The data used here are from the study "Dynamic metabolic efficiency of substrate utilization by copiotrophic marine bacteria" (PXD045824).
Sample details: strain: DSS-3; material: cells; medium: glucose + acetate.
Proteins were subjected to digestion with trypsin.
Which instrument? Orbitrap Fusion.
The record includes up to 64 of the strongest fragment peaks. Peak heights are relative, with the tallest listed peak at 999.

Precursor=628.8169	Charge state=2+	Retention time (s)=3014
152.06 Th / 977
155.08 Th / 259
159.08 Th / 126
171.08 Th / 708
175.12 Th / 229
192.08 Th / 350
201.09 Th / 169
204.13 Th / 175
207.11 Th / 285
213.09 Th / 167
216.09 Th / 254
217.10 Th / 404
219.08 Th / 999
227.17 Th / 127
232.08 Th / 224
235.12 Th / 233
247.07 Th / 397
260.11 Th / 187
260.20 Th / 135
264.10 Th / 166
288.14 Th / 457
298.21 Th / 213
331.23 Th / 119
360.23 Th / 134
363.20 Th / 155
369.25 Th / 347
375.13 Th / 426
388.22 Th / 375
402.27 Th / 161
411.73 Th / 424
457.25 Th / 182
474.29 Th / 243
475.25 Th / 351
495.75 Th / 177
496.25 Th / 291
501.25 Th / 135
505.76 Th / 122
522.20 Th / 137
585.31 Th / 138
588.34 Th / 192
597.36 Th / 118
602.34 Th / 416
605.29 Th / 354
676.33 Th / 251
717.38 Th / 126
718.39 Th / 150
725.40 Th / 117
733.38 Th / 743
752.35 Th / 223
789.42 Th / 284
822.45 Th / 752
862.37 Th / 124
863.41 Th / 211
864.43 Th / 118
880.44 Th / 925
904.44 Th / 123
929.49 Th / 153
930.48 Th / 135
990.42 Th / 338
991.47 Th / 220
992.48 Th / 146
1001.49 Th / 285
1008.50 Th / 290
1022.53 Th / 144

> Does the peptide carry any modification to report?
Nope.

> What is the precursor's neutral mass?
Subtract 1.00728 from the m/z and multiply the result by 2: 1255.619 Da.

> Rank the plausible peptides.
{"FSAEPHLSPSGK": 0.99}

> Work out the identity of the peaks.
204.13 y2; 388.22 y4; 475.25 y5; 588.34 y6; 725.40 y7; 363.20 y7++; 822.45 y8; 411.73 y8++; 1022.53 y10; 217.10 b2-H2O; 288.14 b3-H2O; 207.11 a2

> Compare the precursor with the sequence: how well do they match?
Theory gives m/z 628.8171; the error is then -0.4 ppm.